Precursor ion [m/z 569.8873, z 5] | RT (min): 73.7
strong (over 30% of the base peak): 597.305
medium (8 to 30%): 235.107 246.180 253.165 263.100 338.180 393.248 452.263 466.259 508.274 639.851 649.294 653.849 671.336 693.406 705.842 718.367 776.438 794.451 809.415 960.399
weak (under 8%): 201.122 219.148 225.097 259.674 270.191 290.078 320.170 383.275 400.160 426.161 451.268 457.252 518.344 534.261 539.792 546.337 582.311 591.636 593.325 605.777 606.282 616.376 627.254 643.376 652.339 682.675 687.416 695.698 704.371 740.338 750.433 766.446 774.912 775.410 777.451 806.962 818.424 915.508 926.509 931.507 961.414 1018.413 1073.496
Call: LRLYFTHFDLELSHLC[Carbamidomethyl]EYDFVK - 0.99
Mods: carbamidomethylation on C16
Error: +2.0 ppm
Bond coverage: 19 of 21
What each peak is: 201.122 (int LS) | 225.097 (int SH) | 235.107 (int FD-CO) | 246.180 (y2) | 253.165 (b2-NH3) | 263.100 (int FD) | 270.191 (b2) | 290.078 (int C[Carbamidomethyl]E) | 320.170 (int LSH-H2O) | 338.180 (int LSH) | 383.275 (b3) | 393.248 (y3) | 400.160 (int HFD) | 426.161 (int YDF) | 457.252 (b7-H2O(2+)) | 466.259 (b7(2+)) | 508.274 (y4) | 518.344 (a4) | 539.792 (b8(2+)) | 546.337 (b4) | 591.636 (b14(3+)) | 597.305 (b9(2+)) | 605.777 (y9(2+)) | 606.282 (y9(2+) M+1) | 649.294 (y10(2+)) | 653.849 (b10(2+)) | 671.336 (y5) | 682.675 (b16(3+)) | 693.406 (b5) | 705.842 (y11(2+)) | 718.367 (b11(2+)) | 774.912 (b12(2+)) | 775.410 (b12(2+) M+1) | 776.438 (b6-H2O) | 794.451 (b6) | 809.415 (b13-H2O(2+)) | 818.424 (b13(2+)) | 931.507 (b7) | 960.399 (y7) | 1073.496 (y8)

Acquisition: The analysed material came from Homo sapiens. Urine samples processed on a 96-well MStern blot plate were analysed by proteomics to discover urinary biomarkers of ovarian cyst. Conditions of this sample: material: urine; method: MStern blot, Q Exactive, 75 min gradient, DDA. The digesting enzyme was trypsin. Fragmentation method: HCD.